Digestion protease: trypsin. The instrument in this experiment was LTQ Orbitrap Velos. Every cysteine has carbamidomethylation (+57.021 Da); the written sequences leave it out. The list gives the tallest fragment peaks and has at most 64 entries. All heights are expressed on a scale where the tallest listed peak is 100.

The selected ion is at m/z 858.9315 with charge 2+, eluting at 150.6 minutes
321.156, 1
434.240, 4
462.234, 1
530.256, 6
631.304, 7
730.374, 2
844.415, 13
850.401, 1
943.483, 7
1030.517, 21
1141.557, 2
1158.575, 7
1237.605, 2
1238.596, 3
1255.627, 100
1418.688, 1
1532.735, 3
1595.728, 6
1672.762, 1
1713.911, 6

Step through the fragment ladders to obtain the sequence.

Precursor m/z = 858.9315, charge = 2+, neutral mass = 1715.848 Da.

y-ion ladder, read starting at the C-terminus, from H2O plus a proton (19.018):
y 530.256: +511.238 = unidentified residues
y 631.304: +101.048 = T
y 730.374: +99.070 = V
y 844.415: +114.041 = N
y 943.483: +99.068 = V
y 1030.517: +87.034 = S
y 1158.575: +128.058 = Q
y 1255.627: +97.052 = P
y 1418.688: +163.061 = Y
y 1532.735: +114.047 = a gap consistent with N, or G + G
MH+ minus the last y ion: 184.12 = tentatively A + L/I, order unknown

Reading, N- to C-terminus: (184.12 Da)(114.047 Da)YPQSVNVT(511.238 Da) (unresolved stretches are given as masses).

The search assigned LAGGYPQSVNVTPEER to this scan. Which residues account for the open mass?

- LA: calculated 184.121, observed 184.12
- GG: calculated 114.043, observed 114.047
- PEER: calculated 511.239, observed 511.238
Peptide mass: 1715.848 Da (calculated).

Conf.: confident, 99%
Peak labels: a5 (434.240) | b5 (462.234) | y4 (530.256) | y5 (631.304) | y6 (730.374) | y7 (844.415) | y8 (943.483) | y9 (1030.517) | y10-NH3 (1141.557) | y10 (1158.575) | y11-H2O (1237.605) | y11-NH3 (1238.596) | y11 (1255.627) | y12 (1418.688) | y14 (1532.735)